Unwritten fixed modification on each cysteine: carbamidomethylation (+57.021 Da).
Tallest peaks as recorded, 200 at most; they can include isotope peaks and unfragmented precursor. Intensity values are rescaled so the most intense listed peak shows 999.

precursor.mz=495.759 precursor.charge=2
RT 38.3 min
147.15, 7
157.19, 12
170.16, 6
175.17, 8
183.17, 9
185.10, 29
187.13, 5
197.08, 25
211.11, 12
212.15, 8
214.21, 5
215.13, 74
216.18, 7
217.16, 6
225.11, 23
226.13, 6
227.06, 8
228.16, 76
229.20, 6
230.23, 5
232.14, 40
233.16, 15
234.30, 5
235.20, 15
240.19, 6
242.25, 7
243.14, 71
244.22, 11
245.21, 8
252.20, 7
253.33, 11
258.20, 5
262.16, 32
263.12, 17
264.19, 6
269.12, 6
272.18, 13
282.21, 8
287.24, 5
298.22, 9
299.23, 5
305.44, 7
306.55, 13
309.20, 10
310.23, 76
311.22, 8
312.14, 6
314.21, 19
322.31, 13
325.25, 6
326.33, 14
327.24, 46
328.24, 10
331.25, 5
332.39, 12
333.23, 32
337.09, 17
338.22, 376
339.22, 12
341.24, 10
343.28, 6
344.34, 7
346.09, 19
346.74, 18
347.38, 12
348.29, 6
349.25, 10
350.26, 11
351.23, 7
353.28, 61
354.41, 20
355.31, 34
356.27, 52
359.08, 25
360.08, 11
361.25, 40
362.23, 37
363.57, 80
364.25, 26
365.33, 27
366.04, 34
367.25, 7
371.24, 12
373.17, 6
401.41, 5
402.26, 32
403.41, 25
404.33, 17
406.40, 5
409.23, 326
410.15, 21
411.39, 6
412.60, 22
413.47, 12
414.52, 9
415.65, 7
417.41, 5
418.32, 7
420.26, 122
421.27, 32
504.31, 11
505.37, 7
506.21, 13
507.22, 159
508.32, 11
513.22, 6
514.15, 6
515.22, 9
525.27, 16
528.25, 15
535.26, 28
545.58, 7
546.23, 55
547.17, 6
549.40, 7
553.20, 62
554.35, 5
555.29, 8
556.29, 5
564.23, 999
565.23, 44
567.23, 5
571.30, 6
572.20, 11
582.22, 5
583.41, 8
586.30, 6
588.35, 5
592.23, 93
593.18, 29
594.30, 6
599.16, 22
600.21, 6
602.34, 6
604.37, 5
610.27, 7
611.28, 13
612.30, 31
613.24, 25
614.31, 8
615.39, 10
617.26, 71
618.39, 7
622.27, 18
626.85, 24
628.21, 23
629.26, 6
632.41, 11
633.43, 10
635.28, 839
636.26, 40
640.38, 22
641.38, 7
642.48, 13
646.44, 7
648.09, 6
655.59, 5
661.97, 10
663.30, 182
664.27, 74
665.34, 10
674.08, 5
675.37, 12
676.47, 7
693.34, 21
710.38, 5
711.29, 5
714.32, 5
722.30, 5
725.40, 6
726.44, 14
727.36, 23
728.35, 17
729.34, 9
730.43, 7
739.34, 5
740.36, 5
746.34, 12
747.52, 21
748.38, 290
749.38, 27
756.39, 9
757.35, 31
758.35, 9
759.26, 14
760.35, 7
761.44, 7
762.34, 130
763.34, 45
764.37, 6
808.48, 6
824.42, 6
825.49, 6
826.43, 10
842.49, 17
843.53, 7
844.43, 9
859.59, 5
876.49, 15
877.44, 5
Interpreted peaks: 215.13 a2, 225.11 b2-18, 243.14 b2, 262.16 y2, 333.23 y3, 338.22 b3-18, 356.27 b3, 402.26 y4-18, 409.23 b4-18, 410.15 b4-18+i, 420.26 y4, 421.27 y4+i, 507.22 y5, 508.32 y5+i, 546.23 y6-18, 547.17 y6-18+i, 553.20 b6-18, 554.35 b6-18+i, 564.23 y6, 565.23 y6+i, 617.26 y7-18, 618.39 y7-18+i, 635.28 y7, 636.26 y7+i, 640.38 b7-18, 641.38 b7-18+i, 748.38 y8, 749.38 y8+i
Best hit: EIIAGSSADK 99%
Calculated mass: 989.5029 Da | Cleavages seen: 7 of 9 | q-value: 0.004 | Source protein: Uncharacterized protein (Bd1948, Q6MLQ9) | Residues: 111-120 | Taxon: Bdellovibrio bacteriovorus

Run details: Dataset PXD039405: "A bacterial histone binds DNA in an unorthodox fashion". Enzyme: trypsin. Fragmentation | CID. Expect fragment mass errors of up to 0.5 m/z.